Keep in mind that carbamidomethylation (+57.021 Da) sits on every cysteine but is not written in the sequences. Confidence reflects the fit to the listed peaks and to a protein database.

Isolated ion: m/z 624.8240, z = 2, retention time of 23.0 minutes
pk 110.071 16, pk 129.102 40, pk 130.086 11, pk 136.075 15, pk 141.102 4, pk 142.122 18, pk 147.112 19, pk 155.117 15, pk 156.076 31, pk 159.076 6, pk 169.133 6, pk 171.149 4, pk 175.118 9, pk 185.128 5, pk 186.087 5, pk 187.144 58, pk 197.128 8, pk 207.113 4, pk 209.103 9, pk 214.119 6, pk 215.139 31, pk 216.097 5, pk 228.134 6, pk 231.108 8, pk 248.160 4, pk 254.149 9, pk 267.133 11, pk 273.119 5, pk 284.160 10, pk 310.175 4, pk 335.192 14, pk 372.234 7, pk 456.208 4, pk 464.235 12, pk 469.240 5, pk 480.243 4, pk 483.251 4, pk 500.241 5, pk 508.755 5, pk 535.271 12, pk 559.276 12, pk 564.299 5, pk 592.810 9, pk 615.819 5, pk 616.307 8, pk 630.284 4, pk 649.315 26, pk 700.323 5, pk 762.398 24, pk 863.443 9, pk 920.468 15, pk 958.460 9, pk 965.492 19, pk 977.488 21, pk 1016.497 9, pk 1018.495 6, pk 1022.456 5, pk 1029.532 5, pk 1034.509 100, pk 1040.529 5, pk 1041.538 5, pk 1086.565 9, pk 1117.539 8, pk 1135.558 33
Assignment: ITGGGTLNAESTK - secure, 99%
Molecular formula: C51H89N15O21
Calculated monoisotopic mass: 1247.6357 Da
Bond coverage: 12 of 12
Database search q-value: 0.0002
Taxon: Prevotella intermedia
Specificity: one end was not made by the enzyme
Fragment annotation: 129.102 [y1-H2O], 130.086 [y1-NH3], 147.112 [y1], 159.076 [internal TG], 186.087 [internal NA], 187.144 [a2], 197.128 [b2-H2O], 215.139 [b2], 216.097 [internal TGG], 228.134 [internal LN], 248.160 [y2], 254.149 [b3-H2O], 273.119 [internal TGGG], 335.192 [y3], 464.235 [y4], 469.240 [b6-H2O], 480.243 [y10-H2O^2+], 508.755 [y11-H2O^2+], 535.271 [y5], 559.276 [y12-H2O^2+], 615.819 [precursor-H2O^2+], 616.307 [precursor-NH3^2+], 649.315 [y6], 762.398 [y7], 863.443 [y8], 920.468 [y9], 977.488 [y10], 1016.497 [y11-H2O], 1034.509 [y11], 1117.539 [y12-H2O], 1135.558 [y12]

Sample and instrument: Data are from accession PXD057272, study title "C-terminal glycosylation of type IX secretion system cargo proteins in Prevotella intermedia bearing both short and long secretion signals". Sampled organism(s): Prevotella intermedia ATCC 25611 = DSM 20706. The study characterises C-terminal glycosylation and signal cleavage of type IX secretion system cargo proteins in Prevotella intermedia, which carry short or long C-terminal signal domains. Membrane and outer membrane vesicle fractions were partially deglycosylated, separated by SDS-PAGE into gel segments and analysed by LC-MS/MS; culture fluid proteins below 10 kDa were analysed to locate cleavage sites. The protein sample was treated with trypsin for digestion. The measurements were made on Orbitrap Fusion Lumos.